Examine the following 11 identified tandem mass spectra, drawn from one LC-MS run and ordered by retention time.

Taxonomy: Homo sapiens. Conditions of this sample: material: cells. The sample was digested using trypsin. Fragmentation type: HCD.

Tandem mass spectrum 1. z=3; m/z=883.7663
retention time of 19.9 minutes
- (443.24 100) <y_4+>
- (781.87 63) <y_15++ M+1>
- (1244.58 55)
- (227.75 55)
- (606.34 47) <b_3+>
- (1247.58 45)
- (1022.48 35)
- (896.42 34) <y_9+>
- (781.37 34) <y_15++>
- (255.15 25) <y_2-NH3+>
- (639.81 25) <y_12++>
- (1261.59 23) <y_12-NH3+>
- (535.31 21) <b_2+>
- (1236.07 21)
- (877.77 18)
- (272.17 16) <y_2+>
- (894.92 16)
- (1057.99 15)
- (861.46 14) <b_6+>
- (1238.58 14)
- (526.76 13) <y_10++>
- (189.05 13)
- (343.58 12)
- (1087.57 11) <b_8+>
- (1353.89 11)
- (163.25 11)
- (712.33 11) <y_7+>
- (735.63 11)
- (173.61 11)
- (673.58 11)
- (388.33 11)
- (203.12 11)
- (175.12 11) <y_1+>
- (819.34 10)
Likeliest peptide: [+304.2071]-TEAPGTPEGPEPERPSPGDGNPR at M+1
Confidence: near certain, 99%
Matched intensity: 54%; Cleavages seen: 11 of 22; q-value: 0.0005

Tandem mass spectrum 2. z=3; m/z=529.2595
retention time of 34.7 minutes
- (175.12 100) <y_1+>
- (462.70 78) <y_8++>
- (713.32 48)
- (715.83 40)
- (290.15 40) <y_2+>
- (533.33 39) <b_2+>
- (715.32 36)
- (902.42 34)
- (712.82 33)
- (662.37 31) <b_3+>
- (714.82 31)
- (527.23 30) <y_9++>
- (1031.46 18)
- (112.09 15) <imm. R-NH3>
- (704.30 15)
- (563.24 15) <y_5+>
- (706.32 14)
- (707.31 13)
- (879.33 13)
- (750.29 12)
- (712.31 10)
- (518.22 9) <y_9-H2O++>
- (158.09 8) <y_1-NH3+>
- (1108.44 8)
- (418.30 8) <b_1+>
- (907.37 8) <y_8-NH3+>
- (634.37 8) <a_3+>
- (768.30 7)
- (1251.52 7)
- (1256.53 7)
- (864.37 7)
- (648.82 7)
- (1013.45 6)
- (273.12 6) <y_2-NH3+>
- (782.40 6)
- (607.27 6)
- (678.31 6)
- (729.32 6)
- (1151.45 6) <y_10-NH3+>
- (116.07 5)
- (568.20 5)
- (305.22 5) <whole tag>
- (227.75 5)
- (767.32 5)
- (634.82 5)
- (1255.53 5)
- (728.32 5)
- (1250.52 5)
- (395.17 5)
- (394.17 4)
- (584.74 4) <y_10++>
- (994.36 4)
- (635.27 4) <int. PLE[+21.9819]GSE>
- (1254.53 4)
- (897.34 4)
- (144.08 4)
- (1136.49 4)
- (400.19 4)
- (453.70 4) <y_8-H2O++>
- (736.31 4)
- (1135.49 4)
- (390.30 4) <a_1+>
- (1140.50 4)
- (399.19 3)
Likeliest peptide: [+304.2071]-IDEPLEGSEDR, carrying a sodium ion in place of a proton (+21.982 Da) at an undetermined site
Confidence: very likely, 90%

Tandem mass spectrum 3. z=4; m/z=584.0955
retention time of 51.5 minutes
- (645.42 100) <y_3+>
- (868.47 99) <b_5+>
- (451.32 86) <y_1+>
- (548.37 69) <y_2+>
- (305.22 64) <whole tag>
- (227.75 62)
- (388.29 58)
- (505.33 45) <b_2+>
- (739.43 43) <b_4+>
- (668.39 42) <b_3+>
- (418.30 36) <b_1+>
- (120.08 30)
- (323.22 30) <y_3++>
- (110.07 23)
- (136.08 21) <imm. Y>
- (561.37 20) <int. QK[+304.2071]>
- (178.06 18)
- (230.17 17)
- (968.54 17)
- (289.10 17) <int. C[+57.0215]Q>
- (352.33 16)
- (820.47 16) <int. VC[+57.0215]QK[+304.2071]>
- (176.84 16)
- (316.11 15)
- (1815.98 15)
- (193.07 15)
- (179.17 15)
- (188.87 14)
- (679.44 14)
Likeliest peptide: [+304.2071]-LSYAEVC[+57.0215]QK[+304.2071]PPK[+304.2071] at M+1
Confidence: near certain, 99%
Matched intensity: 66%; Cleavages seen: 8 of 11; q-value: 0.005

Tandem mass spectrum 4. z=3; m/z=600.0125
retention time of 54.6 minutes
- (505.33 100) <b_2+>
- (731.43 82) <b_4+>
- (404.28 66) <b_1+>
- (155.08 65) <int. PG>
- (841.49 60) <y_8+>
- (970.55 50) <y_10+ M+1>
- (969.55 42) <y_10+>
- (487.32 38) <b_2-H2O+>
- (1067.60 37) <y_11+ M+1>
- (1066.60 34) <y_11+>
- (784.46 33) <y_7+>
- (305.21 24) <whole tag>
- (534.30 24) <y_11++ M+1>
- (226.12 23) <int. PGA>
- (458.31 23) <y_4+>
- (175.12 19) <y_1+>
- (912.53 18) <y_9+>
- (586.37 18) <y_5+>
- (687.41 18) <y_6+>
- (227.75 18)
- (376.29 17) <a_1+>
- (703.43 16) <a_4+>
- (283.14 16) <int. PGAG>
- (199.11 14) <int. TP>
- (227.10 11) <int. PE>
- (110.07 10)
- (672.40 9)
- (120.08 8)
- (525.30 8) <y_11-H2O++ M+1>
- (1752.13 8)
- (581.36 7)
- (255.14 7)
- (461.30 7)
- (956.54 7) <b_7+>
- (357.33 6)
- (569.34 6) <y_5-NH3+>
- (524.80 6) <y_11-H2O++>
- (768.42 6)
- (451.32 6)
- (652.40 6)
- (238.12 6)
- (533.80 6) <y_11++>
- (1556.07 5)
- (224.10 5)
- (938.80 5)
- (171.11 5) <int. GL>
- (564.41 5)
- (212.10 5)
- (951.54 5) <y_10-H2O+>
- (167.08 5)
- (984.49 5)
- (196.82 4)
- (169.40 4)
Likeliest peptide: [+304.2071]-VTPEPGAGPTQGLLR at M+1
Confidence: near certain, 99%
Matched intensity: 86%; Cleavages seen: 11 of 14; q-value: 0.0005

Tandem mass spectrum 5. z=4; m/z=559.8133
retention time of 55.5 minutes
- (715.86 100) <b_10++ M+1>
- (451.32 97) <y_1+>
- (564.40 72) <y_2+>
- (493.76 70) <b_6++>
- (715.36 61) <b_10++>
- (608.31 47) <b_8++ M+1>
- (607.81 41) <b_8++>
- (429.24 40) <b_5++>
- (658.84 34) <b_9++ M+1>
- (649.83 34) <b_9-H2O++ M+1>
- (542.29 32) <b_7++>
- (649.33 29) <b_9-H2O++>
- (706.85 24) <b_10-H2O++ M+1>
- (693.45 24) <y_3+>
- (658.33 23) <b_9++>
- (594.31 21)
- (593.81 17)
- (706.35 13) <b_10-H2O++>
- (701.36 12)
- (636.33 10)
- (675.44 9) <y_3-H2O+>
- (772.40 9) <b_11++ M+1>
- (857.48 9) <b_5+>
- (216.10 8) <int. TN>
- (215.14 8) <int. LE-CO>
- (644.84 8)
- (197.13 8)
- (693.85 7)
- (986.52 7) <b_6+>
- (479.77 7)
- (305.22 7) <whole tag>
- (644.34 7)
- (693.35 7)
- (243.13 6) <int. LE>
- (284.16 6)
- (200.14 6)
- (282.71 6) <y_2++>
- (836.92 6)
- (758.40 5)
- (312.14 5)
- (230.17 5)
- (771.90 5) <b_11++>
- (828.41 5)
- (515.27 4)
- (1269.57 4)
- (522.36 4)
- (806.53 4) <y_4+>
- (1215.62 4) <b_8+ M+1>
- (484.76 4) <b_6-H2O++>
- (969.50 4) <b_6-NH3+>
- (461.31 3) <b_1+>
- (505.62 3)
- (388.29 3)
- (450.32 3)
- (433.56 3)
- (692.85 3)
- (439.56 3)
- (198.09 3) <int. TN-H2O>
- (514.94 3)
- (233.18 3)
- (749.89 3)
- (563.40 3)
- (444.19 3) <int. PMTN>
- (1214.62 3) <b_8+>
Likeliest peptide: [+304.2071]-RPSPDEPMTNLELK[+304.2071] at M+1
Confidence: near certain, 99%
Matched intensity: 82%; Cleavages seen: 10 of 13; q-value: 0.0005

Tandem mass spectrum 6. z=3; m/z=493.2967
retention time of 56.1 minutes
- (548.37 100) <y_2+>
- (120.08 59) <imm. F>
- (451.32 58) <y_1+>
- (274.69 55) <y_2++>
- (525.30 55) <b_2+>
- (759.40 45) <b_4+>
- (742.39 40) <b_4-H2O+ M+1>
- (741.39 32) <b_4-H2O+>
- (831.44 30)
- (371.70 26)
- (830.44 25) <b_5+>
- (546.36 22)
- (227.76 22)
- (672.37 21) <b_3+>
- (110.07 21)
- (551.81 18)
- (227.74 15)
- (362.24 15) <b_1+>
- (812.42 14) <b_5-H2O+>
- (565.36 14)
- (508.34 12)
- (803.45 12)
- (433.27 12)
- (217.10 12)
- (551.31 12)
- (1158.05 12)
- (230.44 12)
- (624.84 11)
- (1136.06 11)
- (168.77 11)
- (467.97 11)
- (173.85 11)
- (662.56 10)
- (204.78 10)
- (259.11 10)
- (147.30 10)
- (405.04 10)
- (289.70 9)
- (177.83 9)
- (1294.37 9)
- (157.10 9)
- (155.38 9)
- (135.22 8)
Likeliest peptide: [+304.2071]-GYFSAVPK[+304.2071] at M+1
Confidence: near certain, 99%
Matched intensity: 56%; Cleavages seen: 7 of 7; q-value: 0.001

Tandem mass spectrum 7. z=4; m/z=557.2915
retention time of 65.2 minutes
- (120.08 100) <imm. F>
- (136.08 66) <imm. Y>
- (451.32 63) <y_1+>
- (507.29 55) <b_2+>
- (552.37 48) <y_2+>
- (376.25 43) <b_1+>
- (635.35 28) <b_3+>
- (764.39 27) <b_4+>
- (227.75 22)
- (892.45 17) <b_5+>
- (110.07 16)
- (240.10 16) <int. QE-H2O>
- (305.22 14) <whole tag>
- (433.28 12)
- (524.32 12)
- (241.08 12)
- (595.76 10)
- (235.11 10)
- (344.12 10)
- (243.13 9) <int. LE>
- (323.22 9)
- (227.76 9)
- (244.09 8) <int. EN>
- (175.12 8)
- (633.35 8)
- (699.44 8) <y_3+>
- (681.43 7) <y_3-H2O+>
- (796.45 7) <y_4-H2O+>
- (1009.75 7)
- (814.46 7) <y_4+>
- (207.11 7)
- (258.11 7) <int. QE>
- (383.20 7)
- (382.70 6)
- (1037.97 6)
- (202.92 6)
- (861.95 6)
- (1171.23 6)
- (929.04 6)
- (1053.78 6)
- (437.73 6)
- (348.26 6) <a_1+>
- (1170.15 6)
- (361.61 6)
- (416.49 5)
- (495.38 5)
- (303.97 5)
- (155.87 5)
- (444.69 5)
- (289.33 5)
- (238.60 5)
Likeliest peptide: [+304.2071]-AMQEQLENYDFTK[+304.2071] at M+1
Confidence: near certain, 98%
Matched intensity: 68%; Cleavages seen: 9 of 12; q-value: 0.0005

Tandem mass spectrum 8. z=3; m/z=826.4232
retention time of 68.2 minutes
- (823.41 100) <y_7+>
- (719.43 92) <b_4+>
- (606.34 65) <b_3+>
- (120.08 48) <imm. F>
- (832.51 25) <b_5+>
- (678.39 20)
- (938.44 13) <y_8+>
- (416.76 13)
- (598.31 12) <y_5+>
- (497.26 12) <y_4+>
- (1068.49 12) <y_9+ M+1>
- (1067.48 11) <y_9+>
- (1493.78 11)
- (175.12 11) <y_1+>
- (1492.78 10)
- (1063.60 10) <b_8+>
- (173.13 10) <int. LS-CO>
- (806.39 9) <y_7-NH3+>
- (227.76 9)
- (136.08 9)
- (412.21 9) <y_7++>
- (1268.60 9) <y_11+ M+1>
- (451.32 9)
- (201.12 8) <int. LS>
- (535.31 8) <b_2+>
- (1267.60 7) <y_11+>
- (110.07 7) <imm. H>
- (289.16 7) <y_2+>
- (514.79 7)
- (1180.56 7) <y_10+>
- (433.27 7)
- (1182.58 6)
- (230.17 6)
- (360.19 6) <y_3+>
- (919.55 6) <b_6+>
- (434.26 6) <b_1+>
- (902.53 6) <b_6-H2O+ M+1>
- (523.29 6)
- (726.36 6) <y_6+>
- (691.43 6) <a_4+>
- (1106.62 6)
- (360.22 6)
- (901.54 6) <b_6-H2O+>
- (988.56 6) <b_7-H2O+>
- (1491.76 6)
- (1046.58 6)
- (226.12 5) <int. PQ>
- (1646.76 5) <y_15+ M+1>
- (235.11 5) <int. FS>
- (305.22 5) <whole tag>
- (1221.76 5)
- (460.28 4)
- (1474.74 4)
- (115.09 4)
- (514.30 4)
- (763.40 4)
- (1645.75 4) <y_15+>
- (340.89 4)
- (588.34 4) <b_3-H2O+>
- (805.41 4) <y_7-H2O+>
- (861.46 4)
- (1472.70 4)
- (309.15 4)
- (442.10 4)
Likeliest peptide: [+304.2071]-ETALLSSGFSLEDPQTHANR
Confidence: near certain, 99%
Mass error: -1.7 ppm; Matched intensity: 76%; Cleavages seen: 18 of 19; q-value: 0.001

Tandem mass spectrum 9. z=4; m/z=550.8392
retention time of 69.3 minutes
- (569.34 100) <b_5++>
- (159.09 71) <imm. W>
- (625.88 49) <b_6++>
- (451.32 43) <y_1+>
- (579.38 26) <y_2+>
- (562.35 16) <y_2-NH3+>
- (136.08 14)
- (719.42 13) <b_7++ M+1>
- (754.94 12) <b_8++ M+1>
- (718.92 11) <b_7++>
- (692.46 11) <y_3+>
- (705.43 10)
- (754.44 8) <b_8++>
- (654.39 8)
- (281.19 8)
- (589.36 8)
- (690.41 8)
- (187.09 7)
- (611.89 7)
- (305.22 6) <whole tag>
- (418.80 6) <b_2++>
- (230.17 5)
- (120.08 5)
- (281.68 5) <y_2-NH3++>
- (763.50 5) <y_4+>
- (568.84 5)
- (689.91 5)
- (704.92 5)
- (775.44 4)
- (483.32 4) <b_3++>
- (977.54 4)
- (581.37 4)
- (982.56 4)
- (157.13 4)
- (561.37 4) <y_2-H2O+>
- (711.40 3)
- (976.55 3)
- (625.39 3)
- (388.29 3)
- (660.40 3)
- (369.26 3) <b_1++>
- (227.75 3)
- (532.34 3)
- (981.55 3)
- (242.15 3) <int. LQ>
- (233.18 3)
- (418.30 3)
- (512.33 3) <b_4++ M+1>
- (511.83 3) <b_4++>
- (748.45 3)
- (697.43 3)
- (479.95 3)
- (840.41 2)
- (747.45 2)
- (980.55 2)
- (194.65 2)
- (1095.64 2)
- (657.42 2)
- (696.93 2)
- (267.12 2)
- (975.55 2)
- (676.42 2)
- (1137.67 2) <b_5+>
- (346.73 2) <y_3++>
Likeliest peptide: [+304.2071]-K[+304.2071]VEGDIWALQK[+304.2071] at M+1
Confidence: near certain, 99%
Matched intensity: 70%; Cleavages seen: 10 of 10; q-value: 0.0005

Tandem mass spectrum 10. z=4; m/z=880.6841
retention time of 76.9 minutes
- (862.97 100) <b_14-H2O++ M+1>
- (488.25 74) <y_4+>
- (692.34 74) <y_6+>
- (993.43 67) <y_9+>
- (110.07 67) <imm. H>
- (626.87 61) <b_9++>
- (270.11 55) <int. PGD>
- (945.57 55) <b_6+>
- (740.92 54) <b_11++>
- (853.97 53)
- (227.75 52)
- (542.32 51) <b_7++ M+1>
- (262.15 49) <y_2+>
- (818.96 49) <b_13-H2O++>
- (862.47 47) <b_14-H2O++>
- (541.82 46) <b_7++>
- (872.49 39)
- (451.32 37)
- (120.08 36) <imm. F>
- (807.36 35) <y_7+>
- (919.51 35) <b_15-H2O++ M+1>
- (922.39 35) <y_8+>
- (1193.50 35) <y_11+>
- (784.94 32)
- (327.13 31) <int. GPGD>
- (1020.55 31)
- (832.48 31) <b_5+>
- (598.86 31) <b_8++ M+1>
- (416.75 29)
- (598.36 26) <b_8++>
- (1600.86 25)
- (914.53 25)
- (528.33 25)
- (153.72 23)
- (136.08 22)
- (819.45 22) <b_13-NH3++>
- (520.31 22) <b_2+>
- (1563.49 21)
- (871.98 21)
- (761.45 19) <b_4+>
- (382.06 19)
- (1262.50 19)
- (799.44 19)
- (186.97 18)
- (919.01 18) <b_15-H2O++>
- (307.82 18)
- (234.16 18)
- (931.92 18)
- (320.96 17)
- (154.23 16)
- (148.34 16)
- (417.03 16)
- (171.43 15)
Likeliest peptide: [+304.2071]-SQLQALHIGLDSSSIGSGPGDAEADDGFPESR at M+2
Confidence: very likely, 90%
Matched intensity: 66%; Cleavages seen: 15 of 31; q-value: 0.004

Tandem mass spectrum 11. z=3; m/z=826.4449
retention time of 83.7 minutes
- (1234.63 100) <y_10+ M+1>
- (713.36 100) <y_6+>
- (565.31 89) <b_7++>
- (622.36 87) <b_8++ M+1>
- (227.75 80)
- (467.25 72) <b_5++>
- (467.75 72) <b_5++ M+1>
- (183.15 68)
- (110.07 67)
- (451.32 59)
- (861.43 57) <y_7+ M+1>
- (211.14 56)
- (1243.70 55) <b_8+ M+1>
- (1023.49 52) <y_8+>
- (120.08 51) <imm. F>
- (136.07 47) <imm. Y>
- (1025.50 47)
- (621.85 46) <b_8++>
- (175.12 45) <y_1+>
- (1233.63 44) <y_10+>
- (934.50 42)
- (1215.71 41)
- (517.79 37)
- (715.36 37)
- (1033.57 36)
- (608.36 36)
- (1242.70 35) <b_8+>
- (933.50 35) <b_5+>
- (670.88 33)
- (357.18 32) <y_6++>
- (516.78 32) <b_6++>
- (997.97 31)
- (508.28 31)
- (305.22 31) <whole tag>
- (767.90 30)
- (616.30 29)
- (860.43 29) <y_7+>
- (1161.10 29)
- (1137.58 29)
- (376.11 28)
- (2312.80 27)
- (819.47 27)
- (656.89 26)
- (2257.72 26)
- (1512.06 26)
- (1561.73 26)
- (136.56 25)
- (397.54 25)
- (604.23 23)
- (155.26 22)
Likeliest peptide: [+304.2071]-ERVEDVPIPIYFPPESQR at M+2
Confidence: near certain, 99%
Matched intensity: 50%; Cleavages seen: 8 of 17; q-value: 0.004